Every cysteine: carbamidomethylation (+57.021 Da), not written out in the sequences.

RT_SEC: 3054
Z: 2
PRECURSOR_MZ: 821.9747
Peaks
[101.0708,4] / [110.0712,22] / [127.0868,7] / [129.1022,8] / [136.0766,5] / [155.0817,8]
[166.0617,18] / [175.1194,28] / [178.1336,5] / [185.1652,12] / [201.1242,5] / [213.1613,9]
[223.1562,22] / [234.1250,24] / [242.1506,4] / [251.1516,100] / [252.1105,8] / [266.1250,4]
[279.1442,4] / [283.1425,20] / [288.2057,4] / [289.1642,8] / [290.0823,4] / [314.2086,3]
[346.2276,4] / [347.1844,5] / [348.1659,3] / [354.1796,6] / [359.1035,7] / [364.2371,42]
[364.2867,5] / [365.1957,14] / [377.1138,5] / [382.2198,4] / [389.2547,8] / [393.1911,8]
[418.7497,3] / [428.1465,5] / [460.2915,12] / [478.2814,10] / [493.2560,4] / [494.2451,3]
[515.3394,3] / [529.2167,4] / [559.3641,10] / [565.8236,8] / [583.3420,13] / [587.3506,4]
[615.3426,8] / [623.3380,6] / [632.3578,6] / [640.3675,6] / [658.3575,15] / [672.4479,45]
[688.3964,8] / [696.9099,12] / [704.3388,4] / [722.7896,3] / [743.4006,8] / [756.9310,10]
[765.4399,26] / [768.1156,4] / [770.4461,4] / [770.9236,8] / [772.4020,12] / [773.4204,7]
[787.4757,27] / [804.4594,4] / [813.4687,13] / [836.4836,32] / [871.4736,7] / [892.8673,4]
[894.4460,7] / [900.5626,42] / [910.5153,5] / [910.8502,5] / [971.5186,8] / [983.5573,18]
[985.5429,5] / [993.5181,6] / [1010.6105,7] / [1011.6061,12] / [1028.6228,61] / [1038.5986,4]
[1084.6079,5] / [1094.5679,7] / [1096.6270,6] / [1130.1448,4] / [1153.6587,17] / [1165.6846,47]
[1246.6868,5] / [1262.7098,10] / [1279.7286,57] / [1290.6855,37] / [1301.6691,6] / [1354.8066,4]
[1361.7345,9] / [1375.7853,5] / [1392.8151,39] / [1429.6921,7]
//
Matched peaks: [(175.1194, "y1+"), (288.2057, "y2+"), (389.2547, "y3+"), (460.2915, "y4+"), (559.3641, "y5+"), (672.4479, "y6+"), (787.4757, "y7+"), (900.5626, "y8+"), (1028.6228, "y9+"), (1165.6846, "y10+"), (583.3420, "y10++"), (1279.7286, "y11+"), (640.3675, "y11++"), (1392.8151, "y12+"), (696.9099, "y12++"), (765.4399, "y13++"), (251.1516, "b2+"), (364.2371, "b3+"), (478.2814, "b4+"), (615.3426, "b5+"), (743.4006, "b6+"), (971.5186, "b8+"), (1084.6079, "b9+"), (770.4461, "y7-NH3+"), (1010.6105, "y9-H2O+"), (1011.6061, "y9-NH3+"), (1262.7098, "y11-NH3+"), (1375.7853, "y12-NH3+"), (688.3964, "y12-NH3++"), (756.9310, "y13-NH3++"), (346.2276, "b3-H2O+"), (223.1562, "a2+"), (587.3506, "a5+"), (813.4687, "prec-NH3++"), (185.1652, "LV-CO internal"), (213.1613, "LV internal"), (242.1506, "QL internal"), (252.1105, "NH internal"), (365.1957, "HLN internal"), (493.2560, "LNHQ internal"), (494.2451, "HQLD internal"), (101.0708, "Imm-Q"), (110.0712, "Imm-H")]
Top hit: LHLNHQLDLVATLR
Estimated confidence: confident
PTMs: none
Elemental formula: C73H123N23O20
Monoisotopic mass: 1641.9315 Da
Precursor error: +2.1 ppm
Backbone bonds with an ion: 13 of 13
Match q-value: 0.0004
Protein's organism: Zalophus californianus
Neutral mass: 1641.935 Da
Stretches of unproven order: none

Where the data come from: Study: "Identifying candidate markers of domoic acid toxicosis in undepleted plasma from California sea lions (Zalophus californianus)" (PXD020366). The sample was taken from Zalophus californianus. Enzyme used for proteolysis: trypsin. Measurements were performed with Orbitrap Fusion Lumos as the instrument.